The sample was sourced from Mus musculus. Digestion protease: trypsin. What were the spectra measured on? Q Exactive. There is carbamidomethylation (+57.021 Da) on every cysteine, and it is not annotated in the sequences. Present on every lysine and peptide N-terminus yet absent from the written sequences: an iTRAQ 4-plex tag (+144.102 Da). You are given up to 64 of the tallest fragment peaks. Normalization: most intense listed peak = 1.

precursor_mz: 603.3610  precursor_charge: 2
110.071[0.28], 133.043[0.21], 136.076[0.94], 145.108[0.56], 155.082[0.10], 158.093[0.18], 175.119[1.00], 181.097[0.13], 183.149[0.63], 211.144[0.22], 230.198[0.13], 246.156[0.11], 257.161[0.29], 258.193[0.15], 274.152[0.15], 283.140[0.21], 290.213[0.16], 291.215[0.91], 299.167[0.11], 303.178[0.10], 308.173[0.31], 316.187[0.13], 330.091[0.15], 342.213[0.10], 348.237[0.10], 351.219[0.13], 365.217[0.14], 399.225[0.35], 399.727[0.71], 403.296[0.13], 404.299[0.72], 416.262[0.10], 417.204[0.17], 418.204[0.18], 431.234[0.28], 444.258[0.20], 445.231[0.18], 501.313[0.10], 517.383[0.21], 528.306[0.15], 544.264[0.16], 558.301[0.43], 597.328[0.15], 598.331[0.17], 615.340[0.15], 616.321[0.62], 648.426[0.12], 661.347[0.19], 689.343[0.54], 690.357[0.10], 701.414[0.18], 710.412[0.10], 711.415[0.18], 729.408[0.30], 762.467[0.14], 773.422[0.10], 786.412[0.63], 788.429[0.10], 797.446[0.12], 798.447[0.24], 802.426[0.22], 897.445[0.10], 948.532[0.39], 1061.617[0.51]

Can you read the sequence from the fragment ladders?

Precursor m/z 603.3610 at 2+ works out to 1204.707 Da neutral mass.

For the y series, read from the C-terminus and start from water plus a proton (19.018):
y1 291.215: +272.197 = K(+144.10)
y2 404.299: +113.084 = L/I
y3 517.383: +113.084 = L/I
y4 648.426: +131.043 = M
y5 762.467: +114.041 = N
y ion 948.532: +186.065 = a gap that fits W, or A + D, or E + G (order open)
Remaining mass between the last y ion and MH+: 257.18 = L/I with the terminal +144.10

b ladder as read from the N-terminus, with a proton (1.007) as the base:
b1 258.193: +257.186 = L/I with the terminal +144.10
b ion 444.258: +186.065 = a gap that fits W, or A + D, or E + G (order open)
b ion 558.301: +114.043 = N
b ion 689.343: +131.042 = M
b ion 802.426: +113.083 = L/I
Going from the last b ion to the whole peptide (MH+ minus water): 385.28 = a gap that fits K(+144.10) + L/I (order open)

So far the sequence reads L<186.065>NMLLK, with masses in place of the unread parts. I and L are not distinguished.

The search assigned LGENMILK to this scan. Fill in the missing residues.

- GE: calculated 186.064, observed 186.065
Its calculated mass is 1204.709 Da, and the precursor gives 1204.707.

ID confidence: almost certain
Ions assigned: {"cleaved tag": 145.108, "a1+": 230.198, "b1+": 258.193, "y1+": 291.215, "y2+": 404.299, "a3+": 416.262, "b3+": 444.258, "y3+": 517.383, "b4+": 558.301, "y4+": 648.426, "a5+": 661.347, "b5+": 689.343, "y5+": 762.467, "b6+": 802.426, "y7+": 948.532}